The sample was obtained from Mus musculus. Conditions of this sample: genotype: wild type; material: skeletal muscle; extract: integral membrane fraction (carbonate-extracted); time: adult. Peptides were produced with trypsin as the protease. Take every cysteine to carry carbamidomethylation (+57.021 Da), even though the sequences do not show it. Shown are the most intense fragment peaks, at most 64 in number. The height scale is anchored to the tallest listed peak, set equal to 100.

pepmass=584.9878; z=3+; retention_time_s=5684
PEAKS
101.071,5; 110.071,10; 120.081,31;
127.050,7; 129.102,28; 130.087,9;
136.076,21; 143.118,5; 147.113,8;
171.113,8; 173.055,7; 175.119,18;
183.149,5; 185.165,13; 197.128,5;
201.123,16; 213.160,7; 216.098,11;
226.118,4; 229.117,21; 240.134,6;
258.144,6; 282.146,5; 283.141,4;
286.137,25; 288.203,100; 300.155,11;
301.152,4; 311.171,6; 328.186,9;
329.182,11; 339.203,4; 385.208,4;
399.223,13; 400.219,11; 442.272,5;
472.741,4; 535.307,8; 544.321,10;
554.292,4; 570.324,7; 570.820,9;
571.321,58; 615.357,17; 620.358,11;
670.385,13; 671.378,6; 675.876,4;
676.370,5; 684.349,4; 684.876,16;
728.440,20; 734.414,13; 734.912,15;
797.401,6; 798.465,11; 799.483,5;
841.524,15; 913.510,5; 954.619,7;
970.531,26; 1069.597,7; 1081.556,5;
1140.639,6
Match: GDIVEVAVGDKVPADIR - 50%; else GDIVEVAVGDKVPADLR - 50%
Measured neutral mass: 1751.942 Da
Peak identities (top candidate): 175.12 y1, 288.20 y2, 571.32 y5, 670.39 y6, 913.51 y8, 970.53 y9, 1069.60 y10, 535.31 y10 2+, 1140.64 y11, 570.82 y11 2+, 620.36 y12 2+, 684.88 y13 2+, 734.41 y14 2+, 173.06 b2, 286.14 b3, 385.21 b4, 684.35 b7, 675.88 b14 2+, 554.29 y5-NH3, 676.37 y13-NH3 2+, 258.14 a3, 143.12 int. VA-CO, 171.11 int. VA, 185.17 int. IV-CO, 197.13 int. VP, 201.12 int. DI-CO, 213.16 int. IV, 229.12 int. DI, 282.15 int. EVA-H2O, 300.16 int. EVA, 301.15 int. GDK, 328.19 int. DIV, 399.22 int. VEVA, 400.22 int. VGDK, 734.91 y14 2+ isotope